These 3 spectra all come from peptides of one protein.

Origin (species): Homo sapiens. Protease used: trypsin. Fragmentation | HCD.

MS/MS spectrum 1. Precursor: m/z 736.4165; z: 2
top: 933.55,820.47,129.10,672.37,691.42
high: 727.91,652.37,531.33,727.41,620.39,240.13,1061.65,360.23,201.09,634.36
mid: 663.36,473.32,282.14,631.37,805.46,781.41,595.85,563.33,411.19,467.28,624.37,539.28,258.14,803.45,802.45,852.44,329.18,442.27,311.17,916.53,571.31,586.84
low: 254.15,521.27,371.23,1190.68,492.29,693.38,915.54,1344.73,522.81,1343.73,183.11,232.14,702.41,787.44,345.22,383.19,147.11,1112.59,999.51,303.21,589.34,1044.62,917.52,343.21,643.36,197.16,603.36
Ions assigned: 147.11 = y1, 303.21 = y2, 360.23 = y3, 473.32 = y4, 620.39 = y5, 691.42 = y6, 820.47 = y7, 933.55 = y8, 467.28 = y8^2, 1061.65 = y9, 531.33 = y9^2, 1190.68 = y10, 595.85 = y10^2, 631.37 = y11^2, 282.14 = b3, 411.19 = b4, 539.28 = b5, 652.37 = b6, 781.41 = b7, 852.44 = b8, 999.51 = b9, 1112.59 = b10, 663.36 = b12^2, 129.10 = y1-H2O, 343.21 = y3-NH3, 603.36 = y5-NH3, 802.45 = y7-H2O, 915.54 = y8-H2O, 916.53 = y8-NH3, 1044.62 = y9-NH3, 522.81 = y9-NH3^2, 586.84 = y10-H2O^2, 521.27 = b5-H2O, 634.36 = b6-H2O, 183.11 = a2, 254.15 = a3, 383.19 = a4, 624.37 = a6, 727.41 = precursor-H2O^2, 727.91 = precursor-NH3^2, 201.09 = internal AE, 240.13 = internal EK-H2O, 258.14 = internal EK, 311.17 = internal AEK-H2O, 329.18 = internal AEK, 371.23 = internal EKL, 442.27 = internal AEKL, 803.45 = y7-H2O+i
Possible identities:
  (pyro)-QVAEKLEAFLGRK | almost certain

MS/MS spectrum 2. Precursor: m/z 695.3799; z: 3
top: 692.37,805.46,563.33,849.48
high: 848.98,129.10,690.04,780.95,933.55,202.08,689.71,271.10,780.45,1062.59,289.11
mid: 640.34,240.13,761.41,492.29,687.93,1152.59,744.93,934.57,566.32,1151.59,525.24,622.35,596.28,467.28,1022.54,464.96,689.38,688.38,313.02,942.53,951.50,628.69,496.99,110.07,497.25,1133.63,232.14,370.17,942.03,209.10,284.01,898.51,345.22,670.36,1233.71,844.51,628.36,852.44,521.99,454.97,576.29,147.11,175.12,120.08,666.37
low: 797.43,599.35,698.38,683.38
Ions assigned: 175.12 = y1, 232.14 = y2, 345.22 = y3, 492.29 = y4, 563.33 = y5, 692.37 = y6, 805.46 = y7, 933.55 = y8, 467.28 = y8^2, 1062.59 = y9, 1133.63 = y10, 744.93 = y13^2, 780.45 = y14^2, 848.98 = y15^2, 898.51 = y16^2, 599.35 = y16^3, 942.03 = y17^2, 628.36 = y17^3, 666.37 = y18^3, 202.08 = b2, 289.11 = b3, 525.24 = b5, 596.28 = b6, 852.44 = b8, 951.50 = b9, 1022.54 = b10, 1151.59 = b11, 576.29 = b11^2, 640.34 = b12^2, 761.41 = b14^2, 271.10 = b3-H2O, 370.17 = b4-H2O, 688.38 = b13-NH3^2, 497.25 = a5, 689.38 = precursor-H2O^3, 689.71 = precursor-NH3^3, 209.10 = internal HA, 110.07 = imm H, 120.08 = imm F, 628.69 = y17^3+i, 690.04 = precursor-NH3^3+i, 780.95 = y14^2+i, 849.48 = y15^2+i, 942.53 = y17^2+i, 1152.59 = b11+i
Possible identities:
  SNSVHAKQVAEKLEAFLGR | almost certain

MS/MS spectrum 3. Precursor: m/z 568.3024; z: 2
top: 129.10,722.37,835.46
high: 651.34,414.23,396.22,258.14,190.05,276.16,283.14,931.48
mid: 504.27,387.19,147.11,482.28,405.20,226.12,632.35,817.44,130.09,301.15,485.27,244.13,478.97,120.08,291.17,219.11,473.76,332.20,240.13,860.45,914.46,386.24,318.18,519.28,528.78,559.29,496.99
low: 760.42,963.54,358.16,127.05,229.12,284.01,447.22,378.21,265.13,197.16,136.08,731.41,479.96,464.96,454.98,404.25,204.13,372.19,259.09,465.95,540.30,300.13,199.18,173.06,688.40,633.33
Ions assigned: 147.11 = y1, 276.16 = y2, 405.20 = y3, 504.27 = y4, 651.34 = y5, 722.37 = y6, 835.46 = y7, 963.54 = y8, 482.28 = y8^2, 173.06 = b2, 301.15 = b3, 414.23 = b4, 485.27 = b5, 731.41 = b7, 860.45 = b8, 129.10 = y1-H2O, 130.09 = y1-NH3, 258.14 = y2-H2O, 387.19 = y3-H2O, 817.44 = y7-H2O, 473.76 = y8-NH3^2, 283.14 = b3-H2O, 396.22 = b4-H2O, 386.24 = a4, 559.29 = precursor-H2O^2, 219.11 = internal AF, 229.12 = internal VE, 244.13 = internal DK, 259.09 = internal EE, 318.18 = internal AFV, 332.20 = internal LAF, 358.16 = internal VEE, 447.22 = internal AFVE, 120.08 = imm F
Possible identities:
  GDKLAFVEEK | almost certain

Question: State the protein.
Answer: Sentrin-specific protease 8 (SENP8, Q96LD8).

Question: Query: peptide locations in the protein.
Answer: SNSVHAKQVAEKLEAFLGR (124-142), QVAEKLEAFLGRK (131-143), GDKLAFVEEK (144-153).

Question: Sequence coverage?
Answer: 14% of the protein: 30 of 212 residues.